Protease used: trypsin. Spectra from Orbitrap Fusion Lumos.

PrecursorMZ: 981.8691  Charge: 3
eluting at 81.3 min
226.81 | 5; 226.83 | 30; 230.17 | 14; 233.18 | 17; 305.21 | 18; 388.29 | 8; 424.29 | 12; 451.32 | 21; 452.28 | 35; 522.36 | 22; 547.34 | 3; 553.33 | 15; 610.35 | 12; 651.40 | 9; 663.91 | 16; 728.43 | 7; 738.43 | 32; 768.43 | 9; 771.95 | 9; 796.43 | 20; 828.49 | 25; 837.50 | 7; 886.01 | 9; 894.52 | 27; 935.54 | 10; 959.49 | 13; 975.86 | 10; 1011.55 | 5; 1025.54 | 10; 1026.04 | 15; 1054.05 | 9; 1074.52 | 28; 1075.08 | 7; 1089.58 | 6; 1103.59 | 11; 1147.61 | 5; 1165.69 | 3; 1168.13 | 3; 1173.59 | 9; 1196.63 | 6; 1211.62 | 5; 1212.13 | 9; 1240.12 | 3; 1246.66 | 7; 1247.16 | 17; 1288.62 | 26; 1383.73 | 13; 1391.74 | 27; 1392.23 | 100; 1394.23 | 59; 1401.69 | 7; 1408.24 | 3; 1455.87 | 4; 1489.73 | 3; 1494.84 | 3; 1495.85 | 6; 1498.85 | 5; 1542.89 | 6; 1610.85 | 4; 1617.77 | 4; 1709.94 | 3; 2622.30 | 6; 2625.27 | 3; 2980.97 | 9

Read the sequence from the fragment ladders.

Precursor: m/z 981.8691; charge: 3+; neutral mass: 2942.585 Da.

y ladder from the C-terminus, baseline water + proton = 19.018:
y1 451.32: +432.30 = K(+304.21)
y2 522.36: +71.04 = A
y3 651.40: +129.04 = E
y4 738.43: +87.03 = S
y5 837.50: +99.07 = V
y6 894.52: +57.02 = G
y8 1455.87: +561.35 = a gap that could be E + K(+304.21)
y9 1542.89: +87.02 = S
What remains between the final y ion and the whole peptide (MH+)? 1400.70 = unidentified residues

b series, reading in from the N-terminus, initial value a proton (1.007):
b1 452.28: +451.27 = F with the terminal +304.21
b2 553.33: +101.05 = T
b3 610.35: +57.02 = G
b4 796.43: +186.08 = W
b5 959.49: +163.06 = Y
b6 1074.52: +115.03 = D
b7 1173.59: +99.07 = V
b8 1288.62: +115.03 = D
b9 1401.69: +113.07 = L/I
b11 1617.77: +216.08 = a gap that could be D + T, or E + S

Joining the ladders at b 1617.77 and y 1455.87: 129.04 = E
Joining the ladders at b 1617.77 and y 894.52: 432.31 = K(+304.21)

matched_peptide = [+304.2071]-FTGWYDVDLSEK[+304.2071]GVSEAK[+304.2071]; calculated_mass = 2942.585 Da. Caveat: nothing in these steps tells L from I.

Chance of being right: 99%
What each peak is:
- tag ion, 305.21
- a(1), 424.29
- y(1), 451.32
- b(1), 452.28
- y(2), 522.36
- b(2), 553.33
- b(3), 610.35
- y(3), 651.40
- y(7)++, 663.91
- y(8)++, 728.43
- y(4), 738.43
- a(4), 768.43
- y(9)++, 771.95
- b(4), 796.43
- y(10)++, 828.49
- y(5), 837.50
- y(11)++, 886.01
- y(6), 894.52
- y(12)++, 935.54
- b(5), 959.49
- parent-H2O+++, 975.86
- b(12)++, 1025.54
- b(12)++ isotope, 1026.04
- b(13)++, 1054.05
- b(6), 1074.52
- b(14)++, 1103.59
- b(7), 1173.59
- b(16)++, 1211.62
- b(16)++ isotope, 1212.13
- y(17)++, 1246.66
- y(17)++ isotope, 1247.16
- b(8), 1288.62
- b(9), 1401.69
- y(8), 1455.87
- y(9), 1542.89
- b(11), 1617.77